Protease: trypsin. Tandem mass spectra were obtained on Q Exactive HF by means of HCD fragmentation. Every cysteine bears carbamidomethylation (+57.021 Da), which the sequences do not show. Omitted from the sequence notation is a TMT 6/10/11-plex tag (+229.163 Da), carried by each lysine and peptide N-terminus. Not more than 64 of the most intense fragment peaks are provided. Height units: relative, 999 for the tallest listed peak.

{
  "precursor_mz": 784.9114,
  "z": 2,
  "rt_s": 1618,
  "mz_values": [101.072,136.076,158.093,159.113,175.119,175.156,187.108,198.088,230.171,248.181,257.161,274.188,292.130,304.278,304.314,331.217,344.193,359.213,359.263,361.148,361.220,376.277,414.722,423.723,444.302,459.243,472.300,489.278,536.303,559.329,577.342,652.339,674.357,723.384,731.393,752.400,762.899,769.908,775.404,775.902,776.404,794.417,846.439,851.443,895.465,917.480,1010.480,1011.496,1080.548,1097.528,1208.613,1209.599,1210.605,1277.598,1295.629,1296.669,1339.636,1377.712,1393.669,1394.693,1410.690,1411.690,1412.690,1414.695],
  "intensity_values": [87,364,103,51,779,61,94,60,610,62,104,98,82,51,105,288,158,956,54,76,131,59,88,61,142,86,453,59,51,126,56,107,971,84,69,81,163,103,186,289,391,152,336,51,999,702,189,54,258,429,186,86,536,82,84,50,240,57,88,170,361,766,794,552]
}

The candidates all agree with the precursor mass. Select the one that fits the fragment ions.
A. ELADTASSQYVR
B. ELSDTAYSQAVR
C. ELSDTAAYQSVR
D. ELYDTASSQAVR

C. For the b and y ions, the match counts are 10 for A, 16 for B, 22 for C and 9 for D.

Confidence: 99%
Peak assignments: 101.072: immonium Q, 136.076: immonium Y, 158.093: y1-NH3, 159.113: internal SV-CO, 175.119: y1, 187.108: internal SV, 230.171: cleaved tag, 257.161: y2-NH3, 274.188: y2, 292.130: internal YQ, 331.217: a1, 344.193: y3-NH3, 359.213: b1, 361.220: y3, 444.302: a2, 472.300: b2, 489.278: y4, 559.329: b3, 652.339: y5, 674.357: b4, 723.384: y6, 775.404: b5, 775.902: precursor-H2O 2+, 776.404: precursor-NH3 2+, 794.417: y7, 846.439: b6, 895.465: y8, 917.480: b7, 1010.480: y9, 1080.548: b8, 1097.528: y10, 1208.613: b9, 1210.605: y11, 1295.629: b10, 1394.693: b11